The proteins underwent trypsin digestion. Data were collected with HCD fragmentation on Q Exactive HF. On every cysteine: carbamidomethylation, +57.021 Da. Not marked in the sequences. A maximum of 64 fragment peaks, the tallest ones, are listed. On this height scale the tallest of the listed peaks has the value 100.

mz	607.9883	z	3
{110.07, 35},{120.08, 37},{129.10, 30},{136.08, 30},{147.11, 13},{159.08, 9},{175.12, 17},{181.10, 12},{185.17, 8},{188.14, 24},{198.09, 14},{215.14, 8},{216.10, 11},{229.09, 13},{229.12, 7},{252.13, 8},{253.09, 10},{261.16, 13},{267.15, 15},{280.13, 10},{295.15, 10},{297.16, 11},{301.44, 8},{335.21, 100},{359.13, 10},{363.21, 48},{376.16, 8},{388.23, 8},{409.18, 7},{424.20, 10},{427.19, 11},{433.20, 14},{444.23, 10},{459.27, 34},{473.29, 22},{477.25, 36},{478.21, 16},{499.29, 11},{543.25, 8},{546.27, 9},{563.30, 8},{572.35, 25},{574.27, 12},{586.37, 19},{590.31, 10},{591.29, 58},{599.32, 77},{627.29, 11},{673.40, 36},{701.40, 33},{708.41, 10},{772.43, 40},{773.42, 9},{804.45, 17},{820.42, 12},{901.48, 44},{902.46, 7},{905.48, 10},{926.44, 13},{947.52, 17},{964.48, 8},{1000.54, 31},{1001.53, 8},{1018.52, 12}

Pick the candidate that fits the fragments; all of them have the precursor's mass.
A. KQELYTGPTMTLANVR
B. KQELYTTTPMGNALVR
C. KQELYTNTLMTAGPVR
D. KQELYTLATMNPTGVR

A fits best.

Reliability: very high, 99%
Fragment ions:
175.12	y1
388.23	y3
459.27	y4
572.35	y5
673.40	y6
804.45	y7
905.48	y8
499.29	b4
820.42	b7
1018.52	b9
136.08	Y immonium
Likely interfering peptide: QSVEADIANLR/2 at m/z 608.32, with b2 216.10, y4 473.29, y5 586.37, y6 701.40, y7 772.43, y8 901.48, y9 1000.54